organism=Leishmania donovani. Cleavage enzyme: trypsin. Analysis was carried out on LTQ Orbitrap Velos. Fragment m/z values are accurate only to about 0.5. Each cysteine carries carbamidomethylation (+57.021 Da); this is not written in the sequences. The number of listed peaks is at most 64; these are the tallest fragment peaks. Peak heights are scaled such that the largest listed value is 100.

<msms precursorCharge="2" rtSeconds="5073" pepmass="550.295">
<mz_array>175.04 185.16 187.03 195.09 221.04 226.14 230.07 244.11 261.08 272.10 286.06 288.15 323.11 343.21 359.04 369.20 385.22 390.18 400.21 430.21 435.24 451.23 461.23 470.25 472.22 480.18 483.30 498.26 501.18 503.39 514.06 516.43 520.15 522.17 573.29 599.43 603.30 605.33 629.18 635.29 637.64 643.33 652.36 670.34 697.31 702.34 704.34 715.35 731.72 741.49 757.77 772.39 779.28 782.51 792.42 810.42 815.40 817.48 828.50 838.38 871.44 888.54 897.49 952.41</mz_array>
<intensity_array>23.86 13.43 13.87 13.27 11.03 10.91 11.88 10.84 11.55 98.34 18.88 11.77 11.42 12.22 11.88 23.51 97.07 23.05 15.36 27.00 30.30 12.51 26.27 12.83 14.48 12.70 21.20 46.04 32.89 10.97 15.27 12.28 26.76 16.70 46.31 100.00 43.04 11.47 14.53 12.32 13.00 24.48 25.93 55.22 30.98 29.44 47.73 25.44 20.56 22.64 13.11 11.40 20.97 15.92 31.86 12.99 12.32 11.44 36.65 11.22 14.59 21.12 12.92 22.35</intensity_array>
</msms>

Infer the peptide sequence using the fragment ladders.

A neutral mass of 1098.575 Da follows from the precursor at m/z 550.295 with charge 2+.

With water plus a proton (19.018) as the starting point, the y ladder from the C-terminus reads:
y1 175.04: +156.02 = R
y2 272.10: +97.06 = P
y3 385.22: +113.12 = L/I
y4 498.26: +113.04 = L/I
y5 599.43: +101.17 = T
y6 670.34: +70.91 = A
y7 741.49: +71.15 = A
Step from the last y ion to MH+: 358.09 = a gap, left open

b ladder from the N-terminus, baseline proton = 1.007:
b 187.03: +186.02 = perhaps W, or A + D, or E + G, or S + V (order unknown)
b 244.11: +57.08 = G
b 359.04: +114.93 = D
b 430.21: +71.17 = A
b 501.18: +70.97 = A
b 715.35: +214.17 = perhaps D + V, or L/I + T (order unknown)
b 828.50: +113.15 = L/I
Delta (MH+ - H2O - last b): 253.07 = perhaps P + R (order unknown)

That gives {186.02}GDAATLLPR; these steps do not settle the rest. Mass does not tell L from I, so L stands for either.

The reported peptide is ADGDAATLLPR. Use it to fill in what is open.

Gap 186.02 -> AD (186.064)
Calculated mass 1098.567 Da; observed 1098.575 Da.

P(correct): 99%
Explained peaks: 175.04 = y1 | 187.03 = b2 | 226.14 = b3-H2O | 244.11 = b3 | 272.10 = y2 | 359.04 = b4 | 385.22 = y3 | 430.21 = b5 | 498.26 = y4 | 501.18 = b6 | 599.43 = y5 | 652.36 = y6-H2O | 670.34 = y6 | 697.31 = b8-H2O | 715.35 = b8 | 741.49 = y7 | 810.42 = b9-H2O | 828.50 = b9